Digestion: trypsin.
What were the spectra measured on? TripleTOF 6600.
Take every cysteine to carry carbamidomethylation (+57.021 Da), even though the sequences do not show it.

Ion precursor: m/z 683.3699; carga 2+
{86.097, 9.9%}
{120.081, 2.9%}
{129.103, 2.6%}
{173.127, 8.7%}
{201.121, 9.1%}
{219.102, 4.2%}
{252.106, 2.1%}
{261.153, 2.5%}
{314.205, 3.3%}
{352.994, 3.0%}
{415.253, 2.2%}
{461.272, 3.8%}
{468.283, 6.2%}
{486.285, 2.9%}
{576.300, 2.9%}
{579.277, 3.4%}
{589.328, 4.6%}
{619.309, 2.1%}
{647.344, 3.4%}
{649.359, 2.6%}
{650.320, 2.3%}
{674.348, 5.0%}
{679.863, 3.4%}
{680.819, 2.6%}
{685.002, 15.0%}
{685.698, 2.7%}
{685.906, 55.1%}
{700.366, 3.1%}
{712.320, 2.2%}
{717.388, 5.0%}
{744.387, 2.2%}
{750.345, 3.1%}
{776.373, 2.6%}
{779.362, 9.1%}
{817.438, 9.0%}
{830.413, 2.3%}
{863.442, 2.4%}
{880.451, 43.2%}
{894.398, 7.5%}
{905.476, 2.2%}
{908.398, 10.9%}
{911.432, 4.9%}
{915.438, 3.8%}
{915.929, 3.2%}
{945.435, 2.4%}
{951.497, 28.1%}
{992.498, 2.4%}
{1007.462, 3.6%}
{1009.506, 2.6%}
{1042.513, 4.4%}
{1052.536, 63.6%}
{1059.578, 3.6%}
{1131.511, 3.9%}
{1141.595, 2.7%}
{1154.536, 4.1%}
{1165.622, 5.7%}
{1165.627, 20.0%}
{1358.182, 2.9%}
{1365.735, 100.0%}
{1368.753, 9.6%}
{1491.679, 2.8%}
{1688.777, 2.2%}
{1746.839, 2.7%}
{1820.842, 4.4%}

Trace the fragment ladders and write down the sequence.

Precursor m/z = 683.3699, charge = 2+, neutral mass = 1364.725 Da.

With water plus a proton (19.018) as the starting point, the y ladder from the C-terminus reads:
y2 261.153: +242.135 = a mass that would fit E + L/I, or K + N
y4 461.272: +200.119 = a mass that would fit L/I + S, or T + V
y5 589.328: +128.056 = Q
y6 717.388: +128.060 = Q
y7 880.451: +163.063 = Y
y8 951.497: +71.046 = A
y9 1052.536: +101.039 = T
y10 1165.622: +113.086 = L/I
The whole peptide (MH+) lies 200.11 above the last y ion, matching a mass that would fit L/I + S, or T + V

From a start of one proton (1.007), the b ions read from the N-terminal end:
b2 201.121: +200.114 = a mass that would fit L/I + S, or T + V
b3 314.205: +113.084 = L/I
b4 415.253: +101.048 = T
b5 486.285: +71.032 = A
b6 649.359: +163.074 = Y
b8 905.476: +256.117 = a mass that would fit Q + Q
b9 992.498: +87.022 = S
Gap from the last b ion to MH+ - H2O: 355.22 = a gap, left open

b 992.498 plus y 261.153 differs from the neutral mass plus two protons by 113.09 = L/I

Result: [gap 200.114]LTAYQQSL[gap 242.135], incomplete where a mass is shown. L is written for L/I.

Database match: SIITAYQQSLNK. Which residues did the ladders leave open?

Gap 200.114 -> SI (200.116)
Gap 242.135 -> NK (242.138)
The whole peptide comes to 1364.730 Da, against 1364.725 measured.

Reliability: 99%
Fragment ions: 86.097: L/I immonium, 129.103: y1-H2O, 173.127: a2, 201.121: b2, 261.153: y2, 314.205: b3, 415.253: b4, 461.272: y4, 468.283: b5-H2O, 486.285: b5, 589.328: y5, 649.359: b6, 700.366: y6-NH3, 717.388: y6, 863.442: y7-NH3, 880.451: y7, 905.476: b8, 951.497: y8, 992.498: b9, 1052.536: y9, 1165.622: y10, 1365.735: parent